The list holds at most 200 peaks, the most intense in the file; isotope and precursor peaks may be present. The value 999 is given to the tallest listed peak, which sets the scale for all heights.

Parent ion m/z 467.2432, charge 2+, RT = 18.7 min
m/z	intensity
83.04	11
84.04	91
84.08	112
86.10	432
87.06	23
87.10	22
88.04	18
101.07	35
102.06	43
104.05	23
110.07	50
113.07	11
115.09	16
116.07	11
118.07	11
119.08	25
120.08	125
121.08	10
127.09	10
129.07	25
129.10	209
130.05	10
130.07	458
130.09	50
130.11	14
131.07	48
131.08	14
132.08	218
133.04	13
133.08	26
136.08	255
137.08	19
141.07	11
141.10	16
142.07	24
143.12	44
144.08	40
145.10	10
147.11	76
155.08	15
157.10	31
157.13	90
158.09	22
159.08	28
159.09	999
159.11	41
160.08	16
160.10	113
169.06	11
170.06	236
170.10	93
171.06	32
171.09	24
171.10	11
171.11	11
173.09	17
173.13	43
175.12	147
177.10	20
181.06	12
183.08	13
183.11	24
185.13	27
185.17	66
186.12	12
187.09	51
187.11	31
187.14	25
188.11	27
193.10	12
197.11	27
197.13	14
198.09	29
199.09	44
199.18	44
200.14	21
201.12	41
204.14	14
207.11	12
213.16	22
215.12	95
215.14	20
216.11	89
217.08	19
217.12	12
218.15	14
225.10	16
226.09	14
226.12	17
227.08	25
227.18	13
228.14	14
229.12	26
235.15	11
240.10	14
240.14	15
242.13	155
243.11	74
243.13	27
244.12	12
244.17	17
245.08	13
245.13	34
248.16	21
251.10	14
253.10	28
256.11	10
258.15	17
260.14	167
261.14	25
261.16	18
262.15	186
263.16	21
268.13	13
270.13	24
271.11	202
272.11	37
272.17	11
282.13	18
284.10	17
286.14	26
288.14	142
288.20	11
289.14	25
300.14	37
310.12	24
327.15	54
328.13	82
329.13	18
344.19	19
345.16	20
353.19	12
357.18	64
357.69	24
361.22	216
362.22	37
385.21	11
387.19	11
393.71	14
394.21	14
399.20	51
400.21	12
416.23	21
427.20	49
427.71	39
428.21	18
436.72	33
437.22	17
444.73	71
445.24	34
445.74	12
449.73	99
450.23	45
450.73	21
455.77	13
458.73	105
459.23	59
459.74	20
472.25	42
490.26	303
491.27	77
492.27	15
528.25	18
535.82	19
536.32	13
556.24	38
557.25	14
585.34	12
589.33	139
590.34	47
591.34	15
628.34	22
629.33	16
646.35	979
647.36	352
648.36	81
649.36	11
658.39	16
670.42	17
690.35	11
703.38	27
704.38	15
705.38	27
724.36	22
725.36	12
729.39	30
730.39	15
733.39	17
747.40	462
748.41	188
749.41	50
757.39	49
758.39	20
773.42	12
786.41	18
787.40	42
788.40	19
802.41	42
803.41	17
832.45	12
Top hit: WTGVEVSR
Assignment confidence: very high, 99%
Modified residues: none | Calculated monoisotopic mass: 932.4716 Da | Precursor mass error: +0.3 ppm | Matched intensity: 51% | Measured neutral mass: 932.472 Da | Order taken from the database: none
Fragment matches: Imm-E-H2O 84.04, Imm-E 102.06, internal GV-CO 129.10, internal TG-CO 131.08, internal TG-H2O 141.07, internal GV 157.10, y1-NH3 158.09, internal TG 159.08, Imm-W 159.09, internal VS-CO 159.11, Imm-W M+1 160.10, y1 175.12, internal VS 187.11, internal VE-CO 201.12, internal VE 229.12, internal TGV-H2O 240.14, y2-NH3 245.13, internal TGV 258.15, a2 260.14, a2 M+1 261.14, y2 262.15, y2 M+1 263.16, internal GVE-H2O 268.13, b2-H2O 270.13, internal GVE 286.14, b2 288.14, b2 M+1 289.14, b3-H2O 327.15, y3-NH3 344.19, b3 345.16, y3 361.22, y3 M+1 362.22, internal GVEV 385.21, internal TGVE 387.19, precursor-NH3 2+ 458.73, precursor-NH3 2+ M+1 459.23, precursor-NH3 2+ M+2 459.74, y4-H2O 472.25, y4 490.26, y4 M+1 491.27, y4 M+2 492.27, y5 589.33, y5 M+1 590.34, y5 M+2 591.34, y6-H2O 628.34, y6-NH3 629.33, y6 646.35, y6 M+1 647.36, y6 M+2 648.36, y6 M+3 649.36, y7-H2O 729.39, y7-H2O M+1 730.39, y7 747.40, y7 M+1 748.41, y7 M+2 749.41

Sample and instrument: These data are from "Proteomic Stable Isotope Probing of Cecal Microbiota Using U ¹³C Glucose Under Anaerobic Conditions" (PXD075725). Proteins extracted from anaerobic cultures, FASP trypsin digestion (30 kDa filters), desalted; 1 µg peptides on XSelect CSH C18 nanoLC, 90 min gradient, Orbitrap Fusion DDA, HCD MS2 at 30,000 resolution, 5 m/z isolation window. Sample conditions: organism: mouse cecal microbiota; treatment: 100% U-13C glucose labelling; medium: deoxygenated M9 medium with 0.3 g/L sodium thioglycolate; setting: anaerobic incubation. Cleavage enzyme: trypsin. Mass spectrometer Orbitrap Fusion Lumos, fragmentation HCD.